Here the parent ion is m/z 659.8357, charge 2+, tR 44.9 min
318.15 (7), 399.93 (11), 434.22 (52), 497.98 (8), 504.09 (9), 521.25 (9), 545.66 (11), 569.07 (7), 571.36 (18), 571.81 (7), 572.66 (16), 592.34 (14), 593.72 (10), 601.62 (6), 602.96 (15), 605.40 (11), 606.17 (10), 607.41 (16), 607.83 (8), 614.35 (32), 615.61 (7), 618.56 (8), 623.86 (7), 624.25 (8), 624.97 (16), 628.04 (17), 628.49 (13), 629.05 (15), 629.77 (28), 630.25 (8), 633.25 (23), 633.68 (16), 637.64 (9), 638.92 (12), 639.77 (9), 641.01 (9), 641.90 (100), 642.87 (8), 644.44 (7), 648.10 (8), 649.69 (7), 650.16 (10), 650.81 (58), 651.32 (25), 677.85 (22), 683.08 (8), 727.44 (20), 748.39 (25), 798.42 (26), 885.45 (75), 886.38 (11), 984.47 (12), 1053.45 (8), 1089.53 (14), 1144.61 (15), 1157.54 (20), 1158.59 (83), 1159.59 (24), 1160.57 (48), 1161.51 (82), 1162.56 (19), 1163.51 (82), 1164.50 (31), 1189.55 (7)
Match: (tmtpro)-EHGVAWC(cam)R (prob. 99%)
Modified residues: a TMTpro tag on the N-terminus and carbamidomethylation on C7; Formula: C51[13C]7H88N16[15N]2O15S; Theoretical neutral mass: 1317.6573 Da; Share of listed intensity explained: 27%; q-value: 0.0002; Measured neutral mass: 1317.657 Da
Labelled peaks: y2-NH3 318.15 | b5++ 399.93 | b1 434.22 | y3 521.25 | b2 571.36 | y4 592.34 | b3 628.49 | precursor-H2O++ 650.81 | b4 727.44 | y6 748.39 | b5 798.42 | y7 885.45 | y7 13C 886.38 | b6 984.47 | b7 1144.61

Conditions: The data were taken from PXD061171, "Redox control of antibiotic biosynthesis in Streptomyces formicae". Sample: Streptomyces formicae. The sample: material: whole-cell biomass; medium: SFM agar; time: 5 days growth. Proteolytic enzyme: trypsin. Run on Orbitrap Eclipse, fragmented with CID. Low-resolution MS/MS; allow 0.5 m/z on fragment masses.